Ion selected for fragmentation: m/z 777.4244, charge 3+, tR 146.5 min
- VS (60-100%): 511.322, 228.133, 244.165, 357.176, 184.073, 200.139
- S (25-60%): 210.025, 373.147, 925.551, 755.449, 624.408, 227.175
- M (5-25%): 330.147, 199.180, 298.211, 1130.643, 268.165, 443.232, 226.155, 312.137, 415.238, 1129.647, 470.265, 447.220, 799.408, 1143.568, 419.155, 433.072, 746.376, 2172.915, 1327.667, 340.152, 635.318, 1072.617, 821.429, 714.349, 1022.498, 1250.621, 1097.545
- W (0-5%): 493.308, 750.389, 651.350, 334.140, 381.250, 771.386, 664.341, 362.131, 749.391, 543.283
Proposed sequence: NLEIPTMISTTGFGIMLPGLPK
Estimated confidence: 99%
PTMs: none; Elemental formula: C106H176N24O30S2; Calculated monoisotopic mass: 2329.2426 Da; Error: +3.8 ppm; Matched intensity: 63%; Cleavages seen: 9 of 21; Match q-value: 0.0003; Observed mass: 2329.251 Da; Order not shown by the fragments: N1-L2, I4-T11, G14-I15, P18-L20, P21-K22
Interpreted peaks: y5 (511.322) | b2 (228.133) | y2 (244.165) | b3 (357.176) | a2 (200.139) | y9 (925.551) | y7 (755.449) | y6 (624.408) | internal PTM (330.147) | y11 iso1 (1130.643) | internal LPG (268.165) | internal IPTM (443.232) | y2-H2O (226.155) | internal PTM-H2O (312.137) | internal GIML (415.238) | y11 (1129.647) | b3-NH3 (340.152) | y10 (1072.617) | internal LPGL (381.250)

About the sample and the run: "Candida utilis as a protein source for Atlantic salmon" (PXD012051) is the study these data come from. This sample is of Salmo salar origin. Recorded for this sample: material: blood plasma. Proteins were proteolysed with trypsin. Data were collected on Q Exactive.